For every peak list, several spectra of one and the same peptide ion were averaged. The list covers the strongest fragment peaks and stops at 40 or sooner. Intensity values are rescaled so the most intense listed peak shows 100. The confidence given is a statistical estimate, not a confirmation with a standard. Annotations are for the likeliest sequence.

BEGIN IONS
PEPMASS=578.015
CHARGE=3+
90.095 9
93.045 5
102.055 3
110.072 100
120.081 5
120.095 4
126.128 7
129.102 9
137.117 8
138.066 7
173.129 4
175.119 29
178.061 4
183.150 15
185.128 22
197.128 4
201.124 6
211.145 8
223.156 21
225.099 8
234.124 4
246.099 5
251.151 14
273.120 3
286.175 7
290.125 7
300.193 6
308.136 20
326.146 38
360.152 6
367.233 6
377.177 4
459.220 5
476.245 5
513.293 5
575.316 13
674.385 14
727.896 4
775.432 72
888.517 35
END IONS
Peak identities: 110.072 immonium H | 775.432 y7 | 326.146 internal-TSH | 888.517 y8 | 175.119 y1 | 223.156 internal-HI-28 | 308.136 internal-TSH-18 | 674.385 y6 | 251.151 internal-HI | 575.316 y5 | 225.099 internal-SH | 286.175 internal-VVS | 360.152 y3-17 | 300.193 internal-TVV | 201.124 internal-TV | 476.245 y4 | 459.220 y4-17 | 513.293 y9^2 | 173.129 internal-TV-28 | 377.177 y3 | 273.120 y2-17
Potential peptides:
#1 ILK(+8)RTSHITVVVSDR | very strong, 99%
Modified residues: a heavy SILAC label on K3
Elemental formula: C69[13C]6H134N22[15N]2O22
Calculated mass: 1731.0247 Da
Share of listed intensity explained: 75%
Protein match: Large ribosomal subunit protein uL22 (rplV, P61175)
Position in protein: 96-110
Organism: Escherichia coli
Order taken from the database: I1-S6, S13-D14

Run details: The sample analysed here came from Escherichia coli. Fragment ions were generated by HCD.